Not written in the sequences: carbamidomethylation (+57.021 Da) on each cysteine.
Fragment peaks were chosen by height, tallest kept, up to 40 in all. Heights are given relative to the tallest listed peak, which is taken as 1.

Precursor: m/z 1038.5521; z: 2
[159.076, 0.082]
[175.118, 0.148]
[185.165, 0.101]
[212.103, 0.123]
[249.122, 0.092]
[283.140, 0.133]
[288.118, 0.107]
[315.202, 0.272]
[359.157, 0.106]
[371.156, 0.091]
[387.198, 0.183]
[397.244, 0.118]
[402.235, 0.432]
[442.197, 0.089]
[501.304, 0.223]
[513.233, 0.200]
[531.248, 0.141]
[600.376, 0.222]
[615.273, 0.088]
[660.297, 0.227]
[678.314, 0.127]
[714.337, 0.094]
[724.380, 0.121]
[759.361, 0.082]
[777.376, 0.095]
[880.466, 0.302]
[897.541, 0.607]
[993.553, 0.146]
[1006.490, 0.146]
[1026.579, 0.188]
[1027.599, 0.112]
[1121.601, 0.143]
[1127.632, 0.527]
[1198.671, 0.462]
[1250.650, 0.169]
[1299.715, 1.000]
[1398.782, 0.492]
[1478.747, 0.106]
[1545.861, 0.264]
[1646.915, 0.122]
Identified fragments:
- int(AS), 159.076
- b3-H2O, 212.103
- int(TF), 249.122
- b4-H2O, 283.140
- int(SAE), 288.118
- y3, 315.202
- int(ASAE), 359.157
- int(PTVV), 397.244
- y4, 402.235
- y5, 501.304
- b6-H2O, 513.233
- b6, 531.248
- y6, 600.376
- b7-H2O, 660.297
- b7, 678.314
- b8-H2O, 759.361
- b8, 777.376
- y9, 897.541
- y10, 1026.579
- y11, 1127.632
- y12, 1198.671
- y13, 1299.715
- y14, 1398.782
- y15, 1545.861
- y16, 1646.915
Possible peptides:
- AASAETFVTATEPTVVVSPAK: very high
PTMs: none | Molecular formula: C92H150N22O32 | Precursor mass error: +5.3 ppm | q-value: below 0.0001 | From protein: FHA domain-containing protein (DPMN_065973, A0A9D3YWY0)

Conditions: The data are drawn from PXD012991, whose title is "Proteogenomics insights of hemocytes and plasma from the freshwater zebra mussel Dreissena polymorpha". The analysed material came from Dreissena polymorpha. The proteins had been digested by trypsin. The measurements were made on Q Exactive.